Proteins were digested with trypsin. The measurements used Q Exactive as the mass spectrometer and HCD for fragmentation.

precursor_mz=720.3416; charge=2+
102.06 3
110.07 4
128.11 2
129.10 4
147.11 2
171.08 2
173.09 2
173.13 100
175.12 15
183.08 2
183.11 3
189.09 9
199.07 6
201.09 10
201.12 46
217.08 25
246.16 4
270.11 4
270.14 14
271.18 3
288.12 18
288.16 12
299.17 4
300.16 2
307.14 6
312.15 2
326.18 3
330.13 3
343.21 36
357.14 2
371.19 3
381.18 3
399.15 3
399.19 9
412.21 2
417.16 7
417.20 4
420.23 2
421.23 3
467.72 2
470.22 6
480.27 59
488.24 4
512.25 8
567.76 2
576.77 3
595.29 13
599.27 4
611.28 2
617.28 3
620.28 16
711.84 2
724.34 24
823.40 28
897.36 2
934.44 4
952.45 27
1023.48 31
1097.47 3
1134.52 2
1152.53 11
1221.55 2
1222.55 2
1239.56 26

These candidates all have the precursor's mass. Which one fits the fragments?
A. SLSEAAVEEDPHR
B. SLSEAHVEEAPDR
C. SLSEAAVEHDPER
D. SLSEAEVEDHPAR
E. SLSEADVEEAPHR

The answer is SLSEAEVEDHPAR, option D.

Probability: 0.99
Fragment ions: 175.12 (y1), 246.16 (y2), 343.21 (y3), 480.27 (y4), 595.29 (y5), 724.34 (y6), 823.40 (y7), 412.21 (y7++), 952.45 (y8), 1023.48 (y9), 512.25 (y9++), 1152.53 (y10), 576.77 (y10++), 1239.56 (y11), 620.28 (y11++), 201.12 (b2), 288.16 (b3), 417.20 (b4), 488.24 (b5), 617.28 (b6), 1097.47 (b10), 326.18 (y3-NH3), 934.44 (y8-H2O), 467.72 (y8-H2O++), 1134.52 (y10-H2O), 567.76 (y10-H2O++), 1221.55 (y11-H2O), 611.28 (y11-H2O++), 183.11 (b2-H2O), 270.14 (b3-H2O), 399.19 (b4-H2O), 470.22 (b5-H2O), 599.27 (b6-H2O), 173.13 (a2), 173.09 (EA-CO internal), 183.08 (EA-H2O internal), 189.09 (SE-CO internal), 199.07 (SE-H2O internal), 201.09 (EA internal), 217.08 (SE internal), 270.11 (SEA-H2O internal), 288.12 (SEA internal), 300.16 (AEV internal), 330.13 (EAE internal), 417.16 (SEAE internal), 102.06 (immonium E), 110.07 (immonium H), 1222.55 (y11-H2O isotope)